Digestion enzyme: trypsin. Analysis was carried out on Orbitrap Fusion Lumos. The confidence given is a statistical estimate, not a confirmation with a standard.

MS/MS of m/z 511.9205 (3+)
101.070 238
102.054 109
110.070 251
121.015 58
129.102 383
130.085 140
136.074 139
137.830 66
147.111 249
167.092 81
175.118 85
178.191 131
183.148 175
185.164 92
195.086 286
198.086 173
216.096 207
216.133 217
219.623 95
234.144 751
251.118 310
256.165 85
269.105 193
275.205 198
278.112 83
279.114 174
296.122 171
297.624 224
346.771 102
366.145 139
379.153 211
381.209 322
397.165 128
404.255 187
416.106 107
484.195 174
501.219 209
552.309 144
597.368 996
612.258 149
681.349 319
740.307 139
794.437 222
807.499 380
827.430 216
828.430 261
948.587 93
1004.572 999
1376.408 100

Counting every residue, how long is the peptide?
Peptide length = 12 residues.

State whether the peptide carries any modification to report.
No, none.

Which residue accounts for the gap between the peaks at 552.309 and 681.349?
Gap of 129.040 observed, consistent with residue mass 129.043 for glutamate (E).

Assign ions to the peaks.
147.11 y1 +K | 275.21 y2 +K | 552.31 y4 +NY | 681.35 y5 +E | 794.44 y6 +L | 269.11 b2 +HM | 397.17 b3 +Q | 484.20 b4 +S | 612.26 b5 +Q | 740.31 b6 +Q | 129.10 y1-H2O | 130.09 y1-NH3 | 379.15 b3-H2O | 297.62 b5-H2O++ | 101.07 immonium Q | 102.05 immonium E | 110.07 immonium H | 136.07 immonium Y

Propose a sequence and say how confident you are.
HMQSQQLENYKK - 99%

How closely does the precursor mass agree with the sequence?
m/z (calc) = 511.9208; error = -0.6 ppm.

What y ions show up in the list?
y1, y2, y4, y5 and y6.

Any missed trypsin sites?
Missed after K11; count 1.

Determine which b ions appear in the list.
b2, b3, b4, b5 and b6.